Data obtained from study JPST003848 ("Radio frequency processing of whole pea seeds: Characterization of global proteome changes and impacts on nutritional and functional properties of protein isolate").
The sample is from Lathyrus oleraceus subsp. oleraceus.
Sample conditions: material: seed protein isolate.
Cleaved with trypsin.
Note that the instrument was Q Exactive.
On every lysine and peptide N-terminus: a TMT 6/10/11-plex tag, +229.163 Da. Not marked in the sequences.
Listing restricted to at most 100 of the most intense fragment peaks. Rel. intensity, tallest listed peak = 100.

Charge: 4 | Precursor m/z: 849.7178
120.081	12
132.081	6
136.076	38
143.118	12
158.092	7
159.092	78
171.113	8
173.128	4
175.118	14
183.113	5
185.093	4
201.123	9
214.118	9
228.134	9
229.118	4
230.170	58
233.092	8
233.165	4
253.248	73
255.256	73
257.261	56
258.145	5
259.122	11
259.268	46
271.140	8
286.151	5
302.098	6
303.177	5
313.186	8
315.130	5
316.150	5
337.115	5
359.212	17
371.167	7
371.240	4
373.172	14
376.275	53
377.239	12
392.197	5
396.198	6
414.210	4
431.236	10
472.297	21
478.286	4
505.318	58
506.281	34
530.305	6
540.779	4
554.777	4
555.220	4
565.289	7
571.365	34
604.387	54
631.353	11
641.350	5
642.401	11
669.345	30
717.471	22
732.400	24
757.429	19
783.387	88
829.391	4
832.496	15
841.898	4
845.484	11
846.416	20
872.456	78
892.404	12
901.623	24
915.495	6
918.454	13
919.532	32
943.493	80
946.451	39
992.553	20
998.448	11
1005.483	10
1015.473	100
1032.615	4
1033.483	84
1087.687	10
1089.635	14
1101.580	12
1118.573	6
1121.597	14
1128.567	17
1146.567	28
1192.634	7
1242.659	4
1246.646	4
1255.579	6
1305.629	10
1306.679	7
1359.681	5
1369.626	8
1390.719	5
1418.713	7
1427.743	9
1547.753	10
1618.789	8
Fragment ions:
  376.275 y1
  901.623 y4
  1087.687 y6
  846.416 b5
  554.777 b7++
  1255.579 b8
  1369.626 b9
  841.898 b12++
  829.391 b5-NH3
  1305.629 b9-CH4SO
  1418.713 b10-CH4SO
  1547.753 b11-CH4SO
  1618.789 b12-CH4SO
  1033.483 b16-NH3++
  1146.567 b18-NH3++
  136.076 imm. Y
  230.170 tag ion
Possible identities:
* TDREDVYM[Oxidation]NIEAALTDLIGEPAKK (strong)
Mods: oxidation on M8; Monoisotopic mass: 3394.8263 Da; Error: +4.7 ppm; Backbone bonds with an ion: 8 of 23; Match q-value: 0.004
Likely interfering peptide: FEYNYSIVGGVGISDIVEK [z=3] - y2 505.318, b2 506.281, y3 604.387, b3 669.345, y4 717.471, b4 783.387, y5 832.496, y6 919.532, b5 946.451, y7 1032.615, y8 1089.635, b10 1359.681